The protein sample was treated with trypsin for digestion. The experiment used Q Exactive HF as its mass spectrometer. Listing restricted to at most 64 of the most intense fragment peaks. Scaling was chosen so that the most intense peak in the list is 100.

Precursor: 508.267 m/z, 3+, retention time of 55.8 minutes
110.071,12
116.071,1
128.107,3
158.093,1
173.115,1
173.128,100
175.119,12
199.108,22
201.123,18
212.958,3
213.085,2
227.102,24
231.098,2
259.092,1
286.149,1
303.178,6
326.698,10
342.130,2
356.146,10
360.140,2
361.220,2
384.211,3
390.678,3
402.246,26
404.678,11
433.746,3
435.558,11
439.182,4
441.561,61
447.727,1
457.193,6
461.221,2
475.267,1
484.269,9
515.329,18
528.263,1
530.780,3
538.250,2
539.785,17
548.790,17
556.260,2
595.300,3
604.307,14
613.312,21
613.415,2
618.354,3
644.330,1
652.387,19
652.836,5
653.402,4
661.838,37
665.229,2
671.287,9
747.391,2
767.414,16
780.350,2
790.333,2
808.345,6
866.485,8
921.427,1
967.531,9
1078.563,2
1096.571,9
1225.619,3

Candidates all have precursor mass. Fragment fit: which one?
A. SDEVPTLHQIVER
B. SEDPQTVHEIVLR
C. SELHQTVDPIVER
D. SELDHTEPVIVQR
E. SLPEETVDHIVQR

It is E, SLPEETVDHIVQR.

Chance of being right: 99%
Fragment ions: H immonium 110.071; y1-NH3 158.093; a2 173.128; y1 175.119; int PE-CO 199.108; b2 201.123; int ET-H2O 213.085; int PE 227.102; int ET 231.098; int EE 259.092; y2-NH3 286.149; y2 303.178; y5^2 326.698; int EET-H2O 342.130; int PEE 356.146; int EET 360.140; y6^2 384.211; y3 402.246; y7^2 433.746; y11^3 441.561; int PEET 457.193; y8-H2O^2 475.267; y8^2 484.269; y4 515.329; a5 528.263; b5-H2O 538.250; y9-H2O^2 539.785; y9^2 548.790; b5 556.260; y10-H2O^2 604.307; y10^2 613.312; y5 652.387; y11-H2O^2 652.836; y11^2 661.838; int PEETVD 671.287; y6 767.414; y7 866.485; y8 967.531; y9-H2O 1078.563; y9 1096.571; y10 1225.619